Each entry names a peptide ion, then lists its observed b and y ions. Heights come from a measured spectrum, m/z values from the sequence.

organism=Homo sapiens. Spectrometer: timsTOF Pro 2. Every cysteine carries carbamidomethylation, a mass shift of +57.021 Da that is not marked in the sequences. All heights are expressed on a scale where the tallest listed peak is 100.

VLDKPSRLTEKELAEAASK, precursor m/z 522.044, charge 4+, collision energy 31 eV
234.145 44 y2
305.182 70 y3
328.187 65 b3
376.219 85 y4
473.764 69 y9(2+)
505.262 66 y5
505.803 79 b9(2+)
538.285 85 y10(2+)
570.325 72 b10(2+)
576.299 51 y6
634.372 58 b11(2+)
640.366 82 b6
689.383 56 y7
698.893 57 b12(2+)
755.435 51 b13(2+)
815.444 100 y15(2+)
818.425 85 y8
879.491 57 y16(2+)
937.005 60 y17(2+)
1139.642 22 b10
1176.611 26 y11

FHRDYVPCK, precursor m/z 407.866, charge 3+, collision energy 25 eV
278.635 44 b4(2+)
307.143 43 y2
360.167 43 b5(2+)
391.181 19 y6(2+)
404.196 44 y3
409.701 46 b6(2+)
469.232 46 y7(2+)
503.265 28 y4
537.761 69 y8(2+)
538.243 39 b8(2+)
556.263 25 b4
719.326 48 b5
818.394 100 b6

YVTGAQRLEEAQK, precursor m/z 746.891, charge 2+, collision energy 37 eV
475.251 73 y4
873.479 100 y7
1129.596 88 y10
1147.574 51 b10
1218.611 85 b11
1230.644 10 y11
1346.670 35 b12

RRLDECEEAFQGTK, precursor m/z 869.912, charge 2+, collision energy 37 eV
541.320 100 b4
580.309 100 y5
651.346 75 y6
670.363 96 b5
959.436 37 b7
1198.505 72 y10

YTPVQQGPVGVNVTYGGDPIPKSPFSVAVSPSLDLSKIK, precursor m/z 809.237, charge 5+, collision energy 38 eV
500.806 67 y9(2+)
544.322 95 y10(2+)
589.298 54 b5
678.909 59 y13(2+)
703.435 83 y6
717.357 50 b6
774.378 100 b7
816.519 73 y7
888.001 57 y17(2+)
903.551 52 y8
970.499 48 b9
1000.575 62 y19(2+)
1000.604 59 y9
1027.521 16 b10
1087.636 44 y10
1105.643 49 y21(2+)
1126.589 52 b11
1186.704 9 y11
1191.668 60 y23(2+)
1257.741 40 y12
1356.810 26 y13

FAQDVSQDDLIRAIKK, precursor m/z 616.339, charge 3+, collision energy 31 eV
275.208 27 y2
347.171 25 b3
421.303 30 y7(2+)
462.198 37 b4
478.816 30 y8(2+)
536.330 56 y9(2+)
561.267 32 b5
600.359 68 y10(2+)
615.430 17 y5
643.875 100 y11(2+)
693.409 27 y12(2+)
750.923 30 y13(2+)
814.952 36 y14(2+)
850.471 23 y15(2+)
956.625 6 y8
1071.652 8 y9
1286.743 21 y11

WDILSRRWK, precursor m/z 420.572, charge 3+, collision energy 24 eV
333.192 33 y2
423.259 33 y6(2+)
464.262 38 b7(2+)
479.801 68 y7(2+)
537.314 100 y8(2+)
557.301 27 b8(2+)
927.516 8 b7

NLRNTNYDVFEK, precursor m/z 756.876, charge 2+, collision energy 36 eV
423.224 41 y3
522.292 52 y4
713.369 73 b6
991.459 58 b8
1090.528 71 b9
1237.596 100 b10

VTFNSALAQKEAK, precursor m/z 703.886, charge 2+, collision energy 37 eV
347.193 40 y3
462.235 32 b4
475.287 100 y4
549.267 63 b5
603.346 32 y5
620.304 21 b6
674.383 69 y6
787.467 46 y7
804.425 39 b8
858.504 52 y8
945.536 30 y9
1059.579 23 y10
1060.579 24 b10
1189.621 12 b11
1206.648 40 y11
1260.658 16 b12
1307.695 13 y12

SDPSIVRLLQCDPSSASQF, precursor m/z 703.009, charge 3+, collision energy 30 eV
294.145 73 y2
381.177 76 y3
555.319 100 b10(2+)
599.304 73 b6
692.848 26 b12(2+)
723.331 42 y7
741.375 94 b13(2+)
863.925 49 b16(2+)
904.454 93 y16(2+)
907.441 76 b17(2+)
952.980 82 y17(2+)
971.470 80 b18(2+)
981.573 93 b9
998.388 75 y9
1109.631 54 b10
1126.447 43 y10
1239.531 29 y11

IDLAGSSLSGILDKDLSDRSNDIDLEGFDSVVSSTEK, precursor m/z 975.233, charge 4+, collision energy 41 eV
229.118 97 b2
342.202 89 b3
377.203 57 y3
413.239 69 b4
418.722 99 y8(2+)
464.235 60 y4
476.235 57 y9(2+)
551.267 78 y5
557.293 53 b6
578.280 66 y11(2+)
642.801 66 y12(2+)
650.336 100 y6
699.343 52 y13(2+)
749.404 55 y7
836.436 63 y8
844.441 37 b9
951.463 40 y9
1014.547 31 b11
1098.531 39 y10
1137.066 56 b22(2+)
1155.553 63 y11
1193.608 45 b23(2+)
1251.122 87 b24(2+)
1284.595 35 y12
1307.664 43 b25(2+)
1372.185 69 b26(2+)
1400.696 36 b27(2+)

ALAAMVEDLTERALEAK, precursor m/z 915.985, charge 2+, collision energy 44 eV
327.203 100 b4
347.193 57 y3
458.243 63 b5
460.277 37 y4
557.312 29 b6
686.354 68 b7
917.505 34 y8
1030.589 48 y9
1145.616 69 y10
1274.659 60 y11
1373.727 40 y12
1484.778 59 b14
1613.820 38 b15